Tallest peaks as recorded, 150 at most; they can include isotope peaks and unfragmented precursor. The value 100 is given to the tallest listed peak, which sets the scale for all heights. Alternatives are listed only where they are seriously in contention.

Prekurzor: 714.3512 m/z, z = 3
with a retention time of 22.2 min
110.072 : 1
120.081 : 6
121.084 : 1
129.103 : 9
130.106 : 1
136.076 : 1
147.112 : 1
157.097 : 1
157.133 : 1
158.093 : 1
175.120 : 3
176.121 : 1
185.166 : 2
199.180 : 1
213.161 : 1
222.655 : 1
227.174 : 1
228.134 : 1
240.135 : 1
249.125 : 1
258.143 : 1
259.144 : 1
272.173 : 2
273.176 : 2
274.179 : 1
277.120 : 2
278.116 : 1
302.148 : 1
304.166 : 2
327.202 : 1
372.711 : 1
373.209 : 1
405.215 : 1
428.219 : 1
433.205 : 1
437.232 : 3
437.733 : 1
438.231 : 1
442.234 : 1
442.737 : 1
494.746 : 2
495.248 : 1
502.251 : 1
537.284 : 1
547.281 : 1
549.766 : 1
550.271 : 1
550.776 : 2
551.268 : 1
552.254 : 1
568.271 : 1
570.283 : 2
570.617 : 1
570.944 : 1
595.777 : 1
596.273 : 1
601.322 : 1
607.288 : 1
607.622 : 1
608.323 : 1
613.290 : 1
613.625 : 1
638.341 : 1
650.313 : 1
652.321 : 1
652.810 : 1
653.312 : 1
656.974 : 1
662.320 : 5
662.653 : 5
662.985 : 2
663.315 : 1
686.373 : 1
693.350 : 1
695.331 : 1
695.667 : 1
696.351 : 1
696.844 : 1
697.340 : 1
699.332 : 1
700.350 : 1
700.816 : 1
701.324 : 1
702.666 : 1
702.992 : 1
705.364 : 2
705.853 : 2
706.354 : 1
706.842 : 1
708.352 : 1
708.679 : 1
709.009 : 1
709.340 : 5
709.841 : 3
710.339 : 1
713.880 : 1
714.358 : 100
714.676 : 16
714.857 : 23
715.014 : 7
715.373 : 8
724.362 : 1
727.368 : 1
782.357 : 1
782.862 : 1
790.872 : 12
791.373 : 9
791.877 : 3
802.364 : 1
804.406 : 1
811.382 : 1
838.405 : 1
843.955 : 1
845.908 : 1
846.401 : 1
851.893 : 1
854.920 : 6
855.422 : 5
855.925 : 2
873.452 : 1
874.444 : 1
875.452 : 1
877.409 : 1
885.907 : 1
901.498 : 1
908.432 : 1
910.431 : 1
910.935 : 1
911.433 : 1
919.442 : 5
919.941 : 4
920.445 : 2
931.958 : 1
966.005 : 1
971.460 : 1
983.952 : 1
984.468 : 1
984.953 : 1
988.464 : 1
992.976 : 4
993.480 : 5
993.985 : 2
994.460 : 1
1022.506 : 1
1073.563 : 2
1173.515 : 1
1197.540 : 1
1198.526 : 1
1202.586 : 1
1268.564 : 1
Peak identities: {"120.081": "imm. F", "121.084": "imm. F M+1", "129.103": "a2+", "130.106": "a2+ M+1", "136.076": "imm. Y", "157.097": "b2+", "158.093": "y1-NH3+", "175.120": "y1+", "176.121": "y1+ M+1", "222.655": "y3++", "228.134": "int. NL", "240.135": "int. EK-H2O", "249.125": "int. FE-CO", "258.143": "int. EK", "277.120": "int. FE", "278.116": "int. YN", "304.166": "b3+", "372.711": "y6++", "373.209": "y6++ M+1", "405.215": "a4+", "433.205": "b4+", "437.232": "y7++", "437.733": "y7++ M+1", "438.231": "y7++ M+2", "494.746": "y8++", "495.248": "y8++ M+1", "552.254": "y9++", "568.271": "b10-H2O++", "595.777": "y10++", "652.321": "y11++", "662.320": "y16+++", "662.653": "y16+++ M+1", "662.985": "y16+++ M+2", "663.315": "y16+++ M+3", "708.352": "precursor-H2O+++", "709.340": "y12++", "709.841": "y12++ M+1", "710.339": "y12++ M+2", "724.362": "b6+", "782.357": "y13-NH3++", "782.862": "y13-NH3++ M+1", "790.872": "y13++", "791.373": "y13++ M+1", "791.877": "y13++ M+2", "838.405": "b7+", "845.908": "y14-H2O++", "846.401": "y14-NH3++", "854.920": "y14++", "855.422": "y14++ M+1", "855.925": "y14++ M+2", "873.452": "y7+", "910.431": "y15-H2O++", "910.935": "y15-H2O++ M+1", "911.433": "y15-H2O++ M+2", "919.442": "y15++", "919.941": "y15++ M+1", "920.445": "y15++ M+2", "971.460": "y8-NH3+", "984.468": "y16-NH3++", "992.976": "y16++", "993.480": "y16++ M+1", "993.985": "y16++ M+2", "1173.515": "y10-NH3+"}
ID: GVFEKYNLSDDEGNEIRR (99%)
Molecular formula: C91H141N27O33; Precursor mass error: +6.2 ppm; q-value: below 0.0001; Protein: Histidine--tRNA ligase (hisS, P60921); Position in protein: 165-182; Species: Methanococcus maripaludis; Measured neutral mass: 2140.032 Da; Order not fixed by the main ion series: G1-V2, G13-E15, I16-R17

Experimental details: The study covers Nitratidesulfovibrio vulgaris str. Hildenborough and Methanococcus maripaludis S2. The sample: material: whole cells; medium: CCMA medium, anaerobic, 37 °C; time: stationary phase. Protease for the digest: trypsin. Instrument = Orbitrap Exploris 480; fragmentation = HCD.